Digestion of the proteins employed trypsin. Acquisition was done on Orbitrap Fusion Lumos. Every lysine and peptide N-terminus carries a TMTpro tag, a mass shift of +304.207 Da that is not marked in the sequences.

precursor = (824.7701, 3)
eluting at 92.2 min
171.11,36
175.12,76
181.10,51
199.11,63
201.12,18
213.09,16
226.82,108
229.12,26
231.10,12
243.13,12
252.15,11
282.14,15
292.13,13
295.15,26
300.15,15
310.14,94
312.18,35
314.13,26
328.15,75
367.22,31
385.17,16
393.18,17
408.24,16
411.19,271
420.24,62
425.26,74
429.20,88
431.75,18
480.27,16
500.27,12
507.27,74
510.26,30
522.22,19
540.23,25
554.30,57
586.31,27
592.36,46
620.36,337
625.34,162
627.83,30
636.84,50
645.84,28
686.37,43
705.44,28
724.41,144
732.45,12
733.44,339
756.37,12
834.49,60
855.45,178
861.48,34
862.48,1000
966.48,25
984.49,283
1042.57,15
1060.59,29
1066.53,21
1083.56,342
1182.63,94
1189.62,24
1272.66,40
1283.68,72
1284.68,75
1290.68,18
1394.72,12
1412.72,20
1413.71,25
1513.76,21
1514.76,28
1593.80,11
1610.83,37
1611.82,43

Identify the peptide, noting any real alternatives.
#1 DSLLEPTETVVEMVAELHR - secure, 99%

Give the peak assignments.
862.48 (b5), 1083.56 (y9), 733.44 (b4), 620.36 (b3), 984.49 (y8), 855.45 (y7), 625.34 (y5), 724.41 (y6), 310.14 (internal EPT-H2O), 1182.63 (y10), 429.20 (internal PTET), 175.12 (y1), 1284.68 (y11 isotope), 328.15 (internal EPT), 425.26 (y3), 507.27 (b2), 1283.68 (y11), 199.11 (internal PT), 420.24 (b1), 834.49 (a5), 554.30 (y4), 181.10 (internal PT-H2O), 592.36 (a3), 1611.82 (y14 isotope), 1272.66 (b9-H2O), 1610.83 (y14), 171.11 (internal VA), 312.18 (y2), 1060.59 (b7), 705.44 (a4), 1514.76 (y13 isotope), 229.12 (internal VE), 295.15 (y2-NH3), 966.48 (y8-H2O), 1413.71 (y12 isotope), 1189.62 (b8), 1513.76 (y13), 1066.53 (y9-NH3), 1412.72 (y12), 1290.68 (b9), 201.12 (internal SL), 213.09 (internal TE-H2O), 408.24 (y3-NH3), 282.14 (internal VAE-H2O), 300.15 (internal VAE), 1042.57 (b7-H2O), 243.13 (internal LE), 231.10 (internal TE), 1394.72 (y12-H2O), 1593.80 (y14-NH3)

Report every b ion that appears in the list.
b1, b2, b3, b4, b5, b7, b8 and b9.

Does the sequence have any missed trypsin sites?
Missed cleavages: none.

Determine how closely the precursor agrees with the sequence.
That is an error of -0.7 ppm, since the calculated m/z is 824.7707.

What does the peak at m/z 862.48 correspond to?
The identity of the m/z 862.48 peak is b5: the first 5 residues (DSLLE), charge 1+.